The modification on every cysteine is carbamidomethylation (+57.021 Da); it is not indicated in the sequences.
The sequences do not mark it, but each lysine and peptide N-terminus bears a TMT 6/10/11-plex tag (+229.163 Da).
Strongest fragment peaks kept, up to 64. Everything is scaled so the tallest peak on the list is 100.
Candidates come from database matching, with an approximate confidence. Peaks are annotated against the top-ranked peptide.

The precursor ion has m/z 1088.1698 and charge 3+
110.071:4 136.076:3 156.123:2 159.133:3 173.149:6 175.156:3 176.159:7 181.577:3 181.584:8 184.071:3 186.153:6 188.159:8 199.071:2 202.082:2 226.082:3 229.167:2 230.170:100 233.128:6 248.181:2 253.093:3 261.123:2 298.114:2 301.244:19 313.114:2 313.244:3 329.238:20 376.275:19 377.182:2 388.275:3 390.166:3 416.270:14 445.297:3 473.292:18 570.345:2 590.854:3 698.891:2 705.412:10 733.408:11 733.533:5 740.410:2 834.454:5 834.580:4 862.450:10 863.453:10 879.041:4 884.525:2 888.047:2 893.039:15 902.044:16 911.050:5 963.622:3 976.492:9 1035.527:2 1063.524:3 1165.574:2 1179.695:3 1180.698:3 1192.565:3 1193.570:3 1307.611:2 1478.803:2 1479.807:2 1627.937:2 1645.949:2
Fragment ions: 136.08 is imm. Y; 230.17 is tag ion; 301.24 is a1; 329.24 is b1; 376.28 is y1; 388.28 is a2; 390.17 is int PYE; 416.27 is b2; 445.30 is a3; 473.29 is b3; 570.35 is b4; 705.41 is a5; 733.41 is b5; 733.53 is y2; 834.45 is a6; 834.58 is y3; 862.45 is b6; 863.45 is b6 isotope; 963.62 is y4; 976.49 is b7; 1035.53 is a8; 1063.52 is b8; 1179.70 is y6; 1180.70 is y6 isotope; 1192.57 is b9; 1193.57 is b9 isotope; 1478.80 is y9-H3PO4; 1479.81 is y9-H3PO4 isotope
Possible identities: {"VSGPYENSENS[Phospho]NVTS[Phospho]ESEETKK": 0.50, "VSGPYENSENS[Phospho]NVT[Phospho]SESEETKK": 0.40}
The doubt is over which residue is modified.
Measured neutral mass: 3261.488 Da

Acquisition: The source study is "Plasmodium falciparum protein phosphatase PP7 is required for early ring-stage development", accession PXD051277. Sample source (organism): Plasmodium falciparum 3D7. The sample: strain: 3D7 DiCre PP7-HA:loxP; material: schizonts (saponin-lysed parasite pellet); medium: RPMI 1640 with Albumax II in human erythrocytes; extract: SMOAC phosphopeptide enrichment, basic reversed-phase fractionation; tmt channels: vehicle (DMSO) vs rapamycin-induced PP7 disruption, 5 each; fraction: fraction 4. Cleavage enzyme: trypsin. Mass spectrometer: Orbitrap Eclipse. Fragmentation method: HCD.